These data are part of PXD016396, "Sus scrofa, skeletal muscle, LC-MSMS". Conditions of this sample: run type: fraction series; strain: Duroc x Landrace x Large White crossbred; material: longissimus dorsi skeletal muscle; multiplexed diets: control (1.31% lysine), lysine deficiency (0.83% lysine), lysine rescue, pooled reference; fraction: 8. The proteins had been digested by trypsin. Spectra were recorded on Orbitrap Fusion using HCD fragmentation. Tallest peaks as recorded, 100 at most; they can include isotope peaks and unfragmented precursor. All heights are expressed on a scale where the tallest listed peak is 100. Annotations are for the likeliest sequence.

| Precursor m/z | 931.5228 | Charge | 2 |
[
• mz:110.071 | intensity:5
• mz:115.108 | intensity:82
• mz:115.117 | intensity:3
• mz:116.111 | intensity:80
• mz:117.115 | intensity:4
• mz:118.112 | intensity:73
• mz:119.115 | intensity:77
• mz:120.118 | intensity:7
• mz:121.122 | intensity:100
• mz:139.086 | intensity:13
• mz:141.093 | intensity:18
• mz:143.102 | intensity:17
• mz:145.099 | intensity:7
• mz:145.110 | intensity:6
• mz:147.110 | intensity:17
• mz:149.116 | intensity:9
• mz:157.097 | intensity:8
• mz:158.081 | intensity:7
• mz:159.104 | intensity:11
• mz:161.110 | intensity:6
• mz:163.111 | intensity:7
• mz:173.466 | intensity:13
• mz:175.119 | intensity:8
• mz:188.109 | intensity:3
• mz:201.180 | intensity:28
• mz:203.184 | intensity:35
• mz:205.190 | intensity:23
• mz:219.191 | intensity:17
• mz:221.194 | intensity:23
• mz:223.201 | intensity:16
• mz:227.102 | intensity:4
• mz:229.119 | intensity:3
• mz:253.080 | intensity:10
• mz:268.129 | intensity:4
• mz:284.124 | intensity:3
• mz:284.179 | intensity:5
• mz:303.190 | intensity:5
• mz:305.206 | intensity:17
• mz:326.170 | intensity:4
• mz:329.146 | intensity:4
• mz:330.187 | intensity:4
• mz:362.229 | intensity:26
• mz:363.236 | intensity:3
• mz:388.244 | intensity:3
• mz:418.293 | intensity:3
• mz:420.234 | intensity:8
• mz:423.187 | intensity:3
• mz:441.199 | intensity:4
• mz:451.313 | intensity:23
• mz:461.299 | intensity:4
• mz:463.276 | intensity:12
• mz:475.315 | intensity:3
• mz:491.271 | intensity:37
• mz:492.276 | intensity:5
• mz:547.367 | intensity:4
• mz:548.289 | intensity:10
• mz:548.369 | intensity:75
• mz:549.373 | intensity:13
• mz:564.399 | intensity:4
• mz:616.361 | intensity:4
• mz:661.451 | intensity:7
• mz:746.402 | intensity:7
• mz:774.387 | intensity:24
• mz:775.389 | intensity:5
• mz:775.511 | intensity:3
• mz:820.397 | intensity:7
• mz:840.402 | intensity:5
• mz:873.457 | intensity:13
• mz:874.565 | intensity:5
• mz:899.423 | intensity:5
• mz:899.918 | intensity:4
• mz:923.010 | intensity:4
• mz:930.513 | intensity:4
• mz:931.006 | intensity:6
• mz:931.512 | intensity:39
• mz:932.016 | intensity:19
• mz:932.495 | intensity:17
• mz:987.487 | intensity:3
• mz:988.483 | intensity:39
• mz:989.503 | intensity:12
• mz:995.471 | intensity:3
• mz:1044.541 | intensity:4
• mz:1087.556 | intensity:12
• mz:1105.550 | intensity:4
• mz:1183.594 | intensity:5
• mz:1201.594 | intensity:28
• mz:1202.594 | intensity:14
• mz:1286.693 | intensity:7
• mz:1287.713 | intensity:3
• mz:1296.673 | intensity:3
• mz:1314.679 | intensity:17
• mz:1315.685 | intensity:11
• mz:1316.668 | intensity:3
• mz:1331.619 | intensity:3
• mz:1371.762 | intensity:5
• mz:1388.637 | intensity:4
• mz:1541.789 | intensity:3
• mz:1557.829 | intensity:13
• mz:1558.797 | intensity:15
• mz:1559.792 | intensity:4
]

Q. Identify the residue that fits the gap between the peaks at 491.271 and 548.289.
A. Delta = 57.018; match: glycine (G) (residue mass 57.021).

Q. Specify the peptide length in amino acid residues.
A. The peptide has 12 residues.

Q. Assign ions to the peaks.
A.
  451.313 y(1) +K[iTRAQ8plex]
  548.369 y(2) +P
  661.451 y(3) +L
  775.511 y(4) +N
  874.565 y(5) +V
  1371.762 y(10)
  362.229 b(1) +[iTRAQ8plex]-G
  491.271 b(2) +E
  548.289 b(3) +G
  774.387 b(5) +PE
  873.457 b(6) +V
  988.483 b(7) +D
  1087.556 b(8) +V
  1201.594 b(9) +N
  1314.679 b(10) +L
  1183.594 b(9)-18
  1296.673 b(10)-18
  463.276 a(2)
  923.010 p-17^2
  284.124 internal EGP
  326.170 internal PEV
  329.146 internal DVN
  441.199 internal PEVD
  115.108 reporter
  115.117 reporter
  116.111 reporter
  117.115 reporter
  118.112 reporter
  119.115 reporter
  120.118 reporter
  121.122 reporter
  363.236 b(1) isotope
  492.276 b(2) isotope
  549.373 y(2) isotope
  775.389 b(5) isotope
  1202.594 b(9) isotope
  1315.685 b(10) isotope

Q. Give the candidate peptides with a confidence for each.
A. [iTRAQ8plex]-GEGPEVDVNLPK[iTRAQ8plex], 0.99

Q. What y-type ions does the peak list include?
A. y1, y2, y3, y4, y5 and y10.